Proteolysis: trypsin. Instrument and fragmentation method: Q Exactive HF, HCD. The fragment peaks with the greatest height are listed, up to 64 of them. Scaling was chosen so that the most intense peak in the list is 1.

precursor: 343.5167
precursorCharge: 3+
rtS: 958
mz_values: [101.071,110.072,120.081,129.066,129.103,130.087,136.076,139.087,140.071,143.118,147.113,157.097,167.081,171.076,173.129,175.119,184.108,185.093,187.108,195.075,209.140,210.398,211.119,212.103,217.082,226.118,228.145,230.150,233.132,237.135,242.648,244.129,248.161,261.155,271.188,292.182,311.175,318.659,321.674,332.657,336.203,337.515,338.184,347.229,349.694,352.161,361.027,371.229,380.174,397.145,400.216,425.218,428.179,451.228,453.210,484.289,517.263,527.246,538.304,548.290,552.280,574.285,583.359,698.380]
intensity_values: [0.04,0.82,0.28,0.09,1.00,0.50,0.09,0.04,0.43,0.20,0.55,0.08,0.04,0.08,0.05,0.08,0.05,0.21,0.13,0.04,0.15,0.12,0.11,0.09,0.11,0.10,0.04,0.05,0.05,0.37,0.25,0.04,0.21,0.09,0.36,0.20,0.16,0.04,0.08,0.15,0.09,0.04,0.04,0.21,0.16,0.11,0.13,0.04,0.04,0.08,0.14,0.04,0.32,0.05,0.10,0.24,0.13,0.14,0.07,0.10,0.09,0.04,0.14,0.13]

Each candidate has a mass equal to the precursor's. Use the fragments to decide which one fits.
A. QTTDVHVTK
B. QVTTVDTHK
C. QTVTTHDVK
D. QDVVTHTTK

Option: A; peptide: QTTDVHVTK. Matched b and y ions: 10 for A, 1 for B, 2 for C and 2 for D.

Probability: 0.99
What each peak is:
101.071,a1+
110.072,imm(H)
129.103,y1-H2O+
130.087,y1-NH3+
147.113,y1+
209.140,internal VH-CO
212.103,b2-H2O+
217.082,internal TD
230.150,y2-H2O+
237.135,internal VH
242.648,y4++
248.161,y2+
292.182,y5++
332.657,b6-H2O++
336.203,internal VHV
337.515,prec-H2O+++
338.184,internal HVT
347.229,y3+
349.694,y6++
352.161,internal DVH
400.216,y7++
428.179,b4-H2O+
451.228,internal DVHV
453.210,internal TDVH
484.289,y4+
527.246,b5-H2O+
583.359,y5+
698.380,y6+